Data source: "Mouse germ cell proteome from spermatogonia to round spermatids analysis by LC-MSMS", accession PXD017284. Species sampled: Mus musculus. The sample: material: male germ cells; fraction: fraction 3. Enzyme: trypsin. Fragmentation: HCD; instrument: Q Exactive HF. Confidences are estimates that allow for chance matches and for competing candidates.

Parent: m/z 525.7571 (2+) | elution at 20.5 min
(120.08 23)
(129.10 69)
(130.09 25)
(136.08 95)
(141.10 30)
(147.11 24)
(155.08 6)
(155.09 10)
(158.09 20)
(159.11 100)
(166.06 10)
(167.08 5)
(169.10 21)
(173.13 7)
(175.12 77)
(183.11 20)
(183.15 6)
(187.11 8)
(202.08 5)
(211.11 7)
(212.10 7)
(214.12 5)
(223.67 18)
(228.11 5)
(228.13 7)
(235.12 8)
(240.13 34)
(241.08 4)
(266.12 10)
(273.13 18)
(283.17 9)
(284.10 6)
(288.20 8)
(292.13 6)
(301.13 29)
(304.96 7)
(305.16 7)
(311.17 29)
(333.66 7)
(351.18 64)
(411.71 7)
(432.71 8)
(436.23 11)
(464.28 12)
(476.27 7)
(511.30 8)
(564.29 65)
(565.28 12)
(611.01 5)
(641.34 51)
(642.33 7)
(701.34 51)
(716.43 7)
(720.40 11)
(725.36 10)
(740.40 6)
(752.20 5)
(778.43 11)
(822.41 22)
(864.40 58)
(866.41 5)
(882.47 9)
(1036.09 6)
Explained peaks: 175.12 [y(1)], 436.23 [y(3)], 564.29 [y(4)], 701.34 [y(5)], 351.18 [y(5)++], 864.40 [y(6)], 432.71 [y(6)++], 187.11 [b(2)], 158.09 [y(1)-NH3], 305.16 [y(2)-NH3], 169.10 [b(2)-H2O], 235.12 [b(4)-H2O++], 159.11 [a(2)], 266.12 [internal-HQ], 273.13 [internal-YH-CO], 301.13 [internal-YH], 120.08 [imm. F], 136.08 [imm. Y]
Leading candidate: SVYHQNFR
Estimated confidence: 98%
Other candidates: none
Modified residues: none; Precursor error: -4.4 ppm; Backbone bonds with an ion: 5 of 7; Species: Mus musculus; Observed mass: 1049.500 Da